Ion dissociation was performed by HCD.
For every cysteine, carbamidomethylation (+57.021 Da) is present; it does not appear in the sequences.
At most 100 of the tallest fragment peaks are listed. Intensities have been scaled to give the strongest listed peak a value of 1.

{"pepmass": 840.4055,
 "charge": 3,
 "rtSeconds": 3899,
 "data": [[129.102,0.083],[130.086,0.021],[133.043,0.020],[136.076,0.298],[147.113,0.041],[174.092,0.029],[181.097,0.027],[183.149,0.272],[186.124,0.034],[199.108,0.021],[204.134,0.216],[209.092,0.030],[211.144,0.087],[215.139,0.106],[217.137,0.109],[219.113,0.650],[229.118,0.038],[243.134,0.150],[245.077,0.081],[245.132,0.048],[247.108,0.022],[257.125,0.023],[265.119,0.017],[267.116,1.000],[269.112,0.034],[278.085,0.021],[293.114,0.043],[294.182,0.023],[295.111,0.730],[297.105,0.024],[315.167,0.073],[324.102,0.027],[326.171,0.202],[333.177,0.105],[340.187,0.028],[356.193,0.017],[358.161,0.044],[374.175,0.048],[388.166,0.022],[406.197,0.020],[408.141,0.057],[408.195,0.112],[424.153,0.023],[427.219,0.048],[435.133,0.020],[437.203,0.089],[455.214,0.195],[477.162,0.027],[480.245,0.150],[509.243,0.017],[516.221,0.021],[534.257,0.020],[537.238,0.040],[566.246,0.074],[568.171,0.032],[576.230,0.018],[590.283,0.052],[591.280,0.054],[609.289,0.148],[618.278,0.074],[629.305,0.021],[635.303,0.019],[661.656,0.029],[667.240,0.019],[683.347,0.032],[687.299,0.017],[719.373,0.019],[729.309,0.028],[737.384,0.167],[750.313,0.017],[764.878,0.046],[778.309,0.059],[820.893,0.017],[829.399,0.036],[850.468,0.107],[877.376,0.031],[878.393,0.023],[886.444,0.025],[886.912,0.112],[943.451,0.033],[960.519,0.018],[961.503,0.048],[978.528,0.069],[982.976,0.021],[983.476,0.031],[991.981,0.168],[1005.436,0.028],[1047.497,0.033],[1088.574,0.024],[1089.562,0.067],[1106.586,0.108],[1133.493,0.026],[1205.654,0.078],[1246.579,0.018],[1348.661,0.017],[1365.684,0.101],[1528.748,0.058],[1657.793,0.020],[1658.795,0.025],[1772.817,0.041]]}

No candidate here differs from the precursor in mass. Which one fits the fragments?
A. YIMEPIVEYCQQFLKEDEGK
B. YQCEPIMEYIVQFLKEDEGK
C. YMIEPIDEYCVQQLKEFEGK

(C)
Totals of matched b and y ions: 9 for A, 3 for B and 23 for C.

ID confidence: high
Ion assignments: [(147.113, "y1"), (204.134, "y2"), (333.177, "y3"), (480.245, "y4"), (609.289, "y5"), (737.384, "y6"), (850.468, "y7"), (978.528, "y8"), (1106.586, "y9"), (1205.654, "y10"), (1365.684, "y11"), (683.347, "y11^2+"), (1528.748, "y12"), (764.878, "y12^2+"), (1657.793, "y13"), (829.399, "y13^2+"), (1772.817, "y14"), (886.912, "y14^2+"), (943.451, "y15^2+"), (991.981, "y16^2+"), (295.111, "b2"), (408.195, "b3"), (537.238, "b4"), (129.102, "y1-H2O"), (130.086, "y1-NH3"), (186.124, "y2-H2O"), (315.167, "y3-H2O"), (591.280, "y5-H2O"), (719.373, "y6-H2O"), (960.519, "y8-H2O"), (961.503, "y8-NH3"), (1088.574, "y9-H2O"), (1089.562, "y9-NH3"), (1348.661, "y11-NH3"), (820.893, "y13-NH3^2+"), (878.393, "y14-NH3^2+"), (982.976, "y16-H2O^2+"), (983.476, "y16-NH3^2+"), (1047.497, "y17-H2O^2+"), (267.116, "a2"), (509.243, "a4"), (183.149, "internal PI-CO"), (211.144, "internal PI"), (215.139, "internal IE-CO"), (217.137, "internal MI-CO"), (229.118, "internal ID"), (243.134, "internal IE"), (245.077, "internal DE"), (245.132, "internal MI"), (257.125, "internal QQ"), (265.119, "internal EY-CO"), (293.114, "internal EY"), (324.102, "internal YC"), (326.171, "internal PID"), (340.187, "internal IEP"), (356.193, "internal VQQ"), (358.161, "internal IDE"), (374.175, "internal MIE"), (388.166, "internal CVQ"), (408.141, "internal DEY"), (455.214, "internal EPID"), (516.221, "internal CVQQ"), (534.257, "internal KEFE"), (568.171, "internal DEYC"), (618.278, "internal PIDEY"), (778.309, "internal PIDEYC"), (133.043, "immonium C(cam)"), (136.076, "immonium Y"), (1658.795, "y13 iso1")]